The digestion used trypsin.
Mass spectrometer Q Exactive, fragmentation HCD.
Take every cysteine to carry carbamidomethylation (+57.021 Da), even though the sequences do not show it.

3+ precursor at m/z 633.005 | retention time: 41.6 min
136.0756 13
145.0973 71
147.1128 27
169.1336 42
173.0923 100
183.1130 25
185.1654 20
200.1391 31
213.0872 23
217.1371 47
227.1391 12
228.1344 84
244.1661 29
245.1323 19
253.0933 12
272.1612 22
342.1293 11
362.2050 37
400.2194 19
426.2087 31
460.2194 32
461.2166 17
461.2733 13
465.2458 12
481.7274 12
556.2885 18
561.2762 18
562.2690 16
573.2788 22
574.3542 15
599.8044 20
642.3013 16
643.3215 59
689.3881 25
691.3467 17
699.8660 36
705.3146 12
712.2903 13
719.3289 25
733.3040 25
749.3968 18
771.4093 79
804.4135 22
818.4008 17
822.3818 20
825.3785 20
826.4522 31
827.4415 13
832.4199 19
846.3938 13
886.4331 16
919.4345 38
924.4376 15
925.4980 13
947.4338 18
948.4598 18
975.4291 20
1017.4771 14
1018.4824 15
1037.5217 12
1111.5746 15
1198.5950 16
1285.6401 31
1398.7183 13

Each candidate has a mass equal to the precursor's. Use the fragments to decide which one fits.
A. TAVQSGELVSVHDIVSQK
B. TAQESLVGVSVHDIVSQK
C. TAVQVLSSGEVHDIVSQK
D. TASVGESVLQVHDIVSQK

It is C, TAVQVLSSGEVHDIVSQK.

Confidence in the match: 99%
Explained peaks: a2 = 145.0973, y1 = 147.1128, b2 = 173.0923, internal VQ-CO = 200.1391, internal VQ = 228.1344, a3 = 244.1661, internal HD = 253.0933, b3 = 272.1612, y3 = 362.2050, b4 = 400.2194, y4 = 461.2733, internal VHDI = 465.2458, y10^2+ = 556.2885, y5 = 574.3542, y11^2+ = 599.8044, y12^2+ = 643.3215, y6 = 689.3881, y13-NH3^2+ = 691.3467, y13^2+ = 699.8660, y14^2+ = 749.3968, y15-H2O^2+ = 804.4135, y7 = 826.4522, y8 = 925.4980, y9-NH3 = 1037.5217, y10 = 1111.5746, y11 = 1198.5950, y12 = 1285.6401, y13 = 1398.7183